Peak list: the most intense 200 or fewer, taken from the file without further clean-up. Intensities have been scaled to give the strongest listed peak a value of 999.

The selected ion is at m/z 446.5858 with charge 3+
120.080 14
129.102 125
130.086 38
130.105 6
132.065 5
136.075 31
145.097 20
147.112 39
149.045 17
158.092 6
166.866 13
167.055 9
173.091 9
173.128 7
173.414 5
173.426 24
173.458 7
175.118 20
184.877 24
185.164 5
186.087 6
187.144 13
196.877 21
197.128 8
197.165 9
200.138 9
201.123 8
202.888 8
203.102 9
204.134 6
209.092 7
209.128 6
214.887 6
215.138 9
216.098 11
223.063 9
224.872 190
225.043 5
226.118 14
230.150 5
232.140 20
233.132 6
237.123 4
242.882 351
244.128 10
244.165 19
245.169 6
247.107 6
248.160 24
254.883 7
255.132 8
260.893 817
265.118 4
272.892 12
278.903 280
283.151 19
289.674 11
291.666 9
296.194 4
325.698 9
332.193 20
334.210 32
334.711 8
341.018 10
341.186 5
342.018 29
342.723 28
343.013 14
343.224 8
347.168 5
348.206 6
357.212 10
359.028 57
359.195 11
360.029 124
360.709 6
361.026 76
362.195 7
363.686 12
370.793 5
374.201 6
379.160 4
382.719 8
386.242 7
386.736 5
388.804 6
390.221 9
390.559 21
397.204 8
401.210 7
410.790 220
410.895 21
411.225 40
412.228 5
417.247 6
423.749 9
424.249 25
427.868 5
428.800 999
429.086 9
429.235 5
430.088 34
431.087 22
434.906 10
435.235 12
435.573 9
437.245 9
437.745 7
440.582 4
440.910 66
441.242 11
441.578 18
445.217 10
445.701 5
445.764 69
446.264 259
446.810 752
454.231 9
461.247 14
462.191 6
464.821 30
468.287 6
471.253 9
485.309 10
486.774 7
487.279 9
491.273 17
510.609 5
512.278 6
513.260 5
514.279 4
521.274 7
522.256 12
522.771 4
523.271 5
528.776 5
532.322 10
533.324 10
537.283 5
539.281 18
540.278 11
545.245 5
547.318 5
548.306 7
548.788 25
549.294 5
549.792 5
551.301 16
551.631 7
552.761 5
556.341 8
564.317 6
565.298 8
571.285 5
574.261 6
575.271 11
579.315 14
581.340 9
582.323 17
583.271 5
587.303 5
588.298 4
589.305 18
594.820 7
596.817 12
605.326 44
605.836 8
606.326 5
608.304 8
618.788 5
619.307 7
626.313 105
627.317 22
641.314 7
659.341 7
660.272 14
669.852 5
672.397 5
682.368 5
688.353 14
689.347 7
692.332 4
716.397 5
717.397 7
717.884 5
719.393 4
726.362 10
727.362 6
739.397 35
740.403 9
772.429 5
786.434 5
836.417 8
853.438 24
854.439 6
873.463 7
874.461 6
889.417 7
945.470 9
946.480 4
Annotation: y1 (147.112) | y2 (248.160) | y3 (411.225) | y4 (539.281) | y5 (626.313) | y6 (739.397) | y7 (853.438) | y8²⁺ (491.273) | y9²⁺ (548.788) | y10²⁺ (605.326) | b3 (357.212) | b4 (485.309) | y1-H2O (129.102) | y1-NH3 (130.086) | y2-H2O (230.150) | y4-H2O (521.274) | y4-NH3 (522.256) | y5-H2O (608.304) | y7-NH3 (836.417) | y9-NH3²⁺ (540.278) | y10-NH3²⁺ (596.817) | b4-NH3 (468.287) | b5-H2O (581.340) | b5-NH3 (582.323) | b5-NH3²⁺ (291.666) | b6-NH3²⁺ (348.206) | b9-NH3²⁺ (537.283) | precursor-H2O³⁺ (440.582) | precursor-NH3³⁺ (440.910) | imm Y (136.075) | y1-H2O isotope (130.105) | y3 isotope (412.228) | precursor-NH3³⁺ isotope (441.242) | y9²⁺ isotope (549.294) | y9²⁺ 2nd isotope (549.792) | y5 isotope (627.317) | y6 isotope (740.403) | y7 isotope (854.439)
Sequence: KLDKNISQYTK, high, 90%
Mods: none; Molecular formula: C59H100N16O19; Calculated mass: 1336.7351 Da; Explained intensity: 13%; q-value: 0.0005; Observed mass: 1336.736 Da; Order taken from the database: none

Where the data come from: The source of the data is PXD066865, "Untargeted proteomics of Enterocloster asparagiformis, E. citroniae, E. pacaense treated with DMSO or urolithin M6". Sample details: material: cell lysate; treatment: vehicle (DMSO); time: 4 h. Enzyme used for proteolysis: trypsin. Measurements were performed with Orbitrap Fusion as the instrument.